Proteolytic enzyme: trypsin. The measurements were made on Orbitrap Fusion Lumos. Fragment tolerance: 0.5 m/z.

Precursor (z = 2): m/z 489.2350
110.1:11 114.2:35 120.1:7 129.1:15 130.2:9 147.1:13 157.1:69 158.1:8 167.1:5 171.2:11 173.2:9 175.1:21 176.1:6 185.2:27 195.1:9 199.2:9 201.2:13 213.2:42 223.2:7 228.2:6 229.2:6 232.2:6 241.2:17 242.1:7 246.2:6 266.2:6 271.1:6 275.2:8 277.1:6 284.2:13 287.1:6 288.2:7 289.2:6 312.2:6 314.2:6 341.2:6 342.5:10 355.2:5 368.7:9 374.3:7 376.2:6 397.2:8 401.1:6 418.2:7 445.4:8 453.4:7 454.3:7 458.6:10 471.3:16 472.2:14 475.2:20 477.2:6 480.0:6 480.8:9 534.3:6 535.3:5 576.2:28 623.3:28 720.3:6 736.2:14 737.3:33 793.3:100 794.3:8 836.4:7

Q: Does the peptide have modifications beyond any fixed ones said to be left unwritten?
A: Yes (carbamidomethylation on C4).

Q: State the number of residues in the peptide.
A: It has 9 residues.

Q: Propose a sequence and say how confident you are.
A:
* ALGC[Carbamidomethyl]TGWGR [confident, 99%]

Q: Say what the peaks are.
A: 157.1 -> a2+; 167.1 -> b2-H2O+; 175.1 -> y1+; 232.2 -> y2+; 242.1 -> b3+; 368.7 -> y6++; 397.2 -> y7++; 401.1 -> y3-NH3+; 418.2 -> y3+; 475.2 -> y4+; 576.2 -> y5+; 736.2 -> y6+; 793.3 -> y7+; 794.3 -> y7+ 13C

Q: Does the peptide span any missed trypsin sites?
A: No site was missed.

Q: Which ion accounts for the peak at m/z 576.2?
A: Ion y5+ is the peak at m/z 576.2: the last 5 residues (TGWGR), charge 1+.